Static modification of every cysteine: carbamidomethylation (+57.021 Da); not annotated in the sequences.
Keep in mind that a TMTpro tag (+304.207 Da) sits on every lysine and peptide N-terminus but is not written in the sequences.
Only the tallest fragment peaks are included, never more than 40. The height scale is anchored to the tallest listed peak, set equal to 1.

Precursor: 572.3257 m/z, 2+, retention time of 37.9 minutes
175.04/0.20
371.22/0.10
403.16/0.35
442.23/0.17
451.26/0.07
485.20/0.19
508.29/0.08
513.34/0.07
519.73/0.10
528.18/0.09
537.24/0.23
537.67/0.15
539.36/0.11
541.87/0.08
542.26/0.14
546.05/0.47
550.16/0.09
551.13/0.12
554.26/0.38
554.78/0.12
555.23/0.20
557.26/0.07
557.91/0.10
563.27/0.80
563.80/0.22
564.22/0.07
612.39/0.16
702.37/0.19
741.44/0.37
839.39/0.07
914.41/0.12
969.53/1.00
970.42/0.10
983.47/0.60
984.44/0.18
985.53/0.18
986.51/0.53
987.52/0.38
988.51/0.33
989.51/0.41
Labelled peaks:
ion	m/z
y1 +R	175.04
y3 +LD	403.16
y6 +AVE	702.37
b1 +H	442.23
b2 +A	513.34
b3 +V	612.39
b4 +E	741.44
b4++	371.22
b6 +LD	969.53
a2 or b6++	485.20
parent-H2O++	563.27
b6 M+1	970.42
Top candidate: HAVELDR (95%)
Molecular formula: C43[13C]7H83N13[15N]2O15 | Precursor error: -0.0 ppm | Backbone bonds with an ion: 5 of 6 | Source protein: Chaperone protein HscA (KY5_6293c, A0A291QHW6) | Residues whose order the peaks leave open: L5-D6

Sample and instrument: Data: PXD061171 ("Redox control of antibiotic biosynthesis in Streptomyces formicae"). Species sampled: Streptomyces formicae. Proteolytic enzyme: trypsin. MS instrument: Orbitrap Eclipse | fragmentation: CID. Expect fragment mass errors of up to 0.5 m/z.